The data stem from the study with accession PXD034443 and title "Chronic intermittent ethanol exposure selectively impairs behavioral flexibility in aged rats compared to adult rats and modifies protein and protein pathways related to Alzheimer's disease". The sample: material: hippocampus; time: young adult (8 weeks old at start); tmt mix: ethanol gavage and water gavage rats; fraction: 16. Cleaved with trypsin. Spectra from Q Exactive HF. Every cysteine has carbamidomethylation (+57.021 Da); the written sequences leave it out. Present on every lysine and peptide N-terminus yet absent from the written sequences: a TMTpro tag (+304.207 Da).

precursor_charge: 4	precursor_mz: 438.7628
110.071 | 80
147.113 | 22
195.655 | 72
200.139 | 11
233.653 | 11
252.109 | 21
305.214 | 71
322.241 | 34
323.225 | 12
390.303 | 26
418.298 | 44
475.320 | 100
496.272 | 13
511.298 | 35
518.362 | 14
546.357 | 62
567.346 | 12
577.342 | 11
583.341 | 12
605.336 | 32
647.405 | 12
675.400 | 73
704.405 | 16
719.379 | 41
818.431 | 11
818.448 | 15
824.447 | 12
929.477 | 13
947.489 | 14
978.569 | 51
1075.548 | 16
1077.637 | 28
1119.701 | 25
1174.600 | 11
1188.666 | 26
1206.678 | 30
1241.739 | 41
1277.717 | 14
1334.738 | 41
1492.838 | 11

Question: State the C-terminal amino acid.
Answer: Lysine, symbol K.

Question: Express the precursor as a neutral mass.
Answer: Multiplying (m/z − 1.00728) by 4 gives a neutral mass of 1751.022 Da.

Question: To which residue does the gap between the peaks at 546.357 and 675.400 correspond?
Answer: They sit 129.043 apart, and that matches glutamate (E) (residue mass 129.043).

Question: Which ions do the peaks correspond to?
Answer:
  978.569 y5
  1077.637 y6
  1206.678 y7
  1277.717 y8
  1334.738 y9
  418.298 b1
  475.320 b2
  546.357 b3
  675.400 b4
  1188.666 y7-H2O
  390.303 a1
  518.362 a3
  647.405 a4
  252.109 HN internal
  110.071 imm(H)
  305.214 whole tag

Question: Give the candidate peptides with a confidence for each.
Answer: IGAEVYHNLK [99%]

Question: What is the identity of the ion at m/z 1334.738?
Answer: That peak, m/z 1334.738, is y9: the last 9 residues (GAEVYHNLK), charge 1+.

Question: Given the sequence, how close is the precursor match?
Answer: The m/z calculates to 438.7630, so the error is -0.3 ppm.

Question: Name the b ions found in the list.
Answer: b1, b2, b3 and b4.